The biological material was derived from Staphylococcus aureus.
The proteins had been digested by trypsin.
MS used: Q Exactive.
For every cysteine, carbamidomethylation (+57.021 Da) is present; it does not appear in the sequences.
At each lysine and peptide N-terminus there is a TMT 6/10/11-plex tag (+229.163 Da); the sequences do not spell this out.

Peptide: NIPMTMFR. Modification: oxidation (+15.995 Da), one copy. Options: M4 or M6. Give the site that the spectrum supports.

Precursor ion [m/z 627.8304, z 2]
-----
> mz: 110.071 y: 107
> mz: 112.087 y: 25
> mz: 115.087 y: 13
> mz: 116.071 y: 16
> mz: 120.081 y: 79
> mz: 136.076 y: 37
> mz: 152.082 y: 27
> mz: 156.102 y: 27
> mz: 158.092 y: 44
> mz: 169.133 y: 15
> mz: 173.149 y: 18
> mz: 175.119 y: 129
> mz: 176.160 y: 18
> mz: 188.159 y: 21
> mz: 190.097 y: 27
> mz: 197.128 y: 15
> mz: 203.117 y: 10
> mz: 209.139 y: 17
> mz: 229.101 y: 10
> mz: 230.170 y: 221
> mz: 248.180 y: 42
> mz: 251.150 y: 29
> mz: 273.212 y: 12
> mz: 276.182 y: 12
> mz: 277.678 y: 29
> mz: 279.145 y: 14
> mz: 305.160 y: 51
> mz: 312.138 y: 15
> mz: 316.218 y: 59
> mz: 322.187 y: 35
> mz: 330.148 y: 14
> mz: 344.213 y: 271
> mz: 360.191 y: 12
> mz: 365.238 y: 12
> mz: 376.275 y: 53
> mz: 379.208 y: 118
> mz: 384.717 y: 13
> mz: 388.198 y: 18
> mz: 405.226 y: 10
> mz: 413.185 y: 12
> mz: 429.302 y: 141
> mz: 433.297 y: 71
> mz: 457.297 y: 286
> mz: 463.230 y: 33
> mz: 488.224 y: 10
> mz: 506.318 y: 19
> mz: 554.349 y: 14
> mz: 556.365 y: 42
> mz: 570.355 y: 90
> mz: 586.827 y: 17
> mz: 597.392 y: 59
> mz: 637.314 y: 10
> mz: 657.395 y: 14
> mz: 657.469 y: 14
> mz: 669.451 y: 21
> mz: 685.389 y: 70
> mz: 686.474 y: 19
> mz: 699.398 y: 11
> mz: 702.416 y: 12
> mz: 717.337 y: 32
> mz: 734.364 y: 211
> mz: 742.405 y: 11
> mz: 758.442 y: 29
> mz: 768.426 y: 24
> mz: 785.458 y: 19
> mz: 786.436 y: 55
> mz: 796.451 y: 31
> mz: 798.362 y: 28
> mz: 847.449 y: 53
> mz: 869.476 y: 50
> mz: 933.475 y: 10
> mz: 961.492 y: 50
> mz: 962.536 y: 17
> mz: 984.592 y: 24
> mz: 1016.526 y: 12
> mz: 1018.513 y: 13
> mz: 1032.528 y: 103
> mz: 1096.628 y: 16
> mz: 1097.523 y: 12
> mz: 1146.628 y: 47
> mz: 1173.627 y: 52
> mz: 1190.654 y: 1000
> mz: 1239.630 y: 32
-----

Ion evidence (b4 at 685.389 and b5 at 786.436) fits M6, not M4. So it is M6: NIPMTM[Oxidation]FR.

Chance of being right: 0.99
Annotated peaks: [(112.087, "immonium R-NH3"), (120.081, "immonium F"), (158.092, "y1-NH3"), (175.119, "y1"), (230.170, "tag ion"), (305.160, "y2-NH3"), (312.138, "int. PMT-H2O"), (316.218, "a1"), (322.187, "y2"), (330.148, "int. PMT"), (344.213, "b1"), (405.226, "y3-CH4SO"), (429.302, "a2"), (457.297, "b2"), (554.349, "b3"), (637.314, "y5-CH4SO"), (657.395, "a4"), (685.389, "b4"), (734.364, "y6-CH4SO"), (758.442, "a5"), (768.426, "b5-H2O"), (786.436, "b5"), (798.362, "y6"), (847.449, "y7-CH4SO"), (869.476, "b6-CH4SO"), (933.475, "b6")]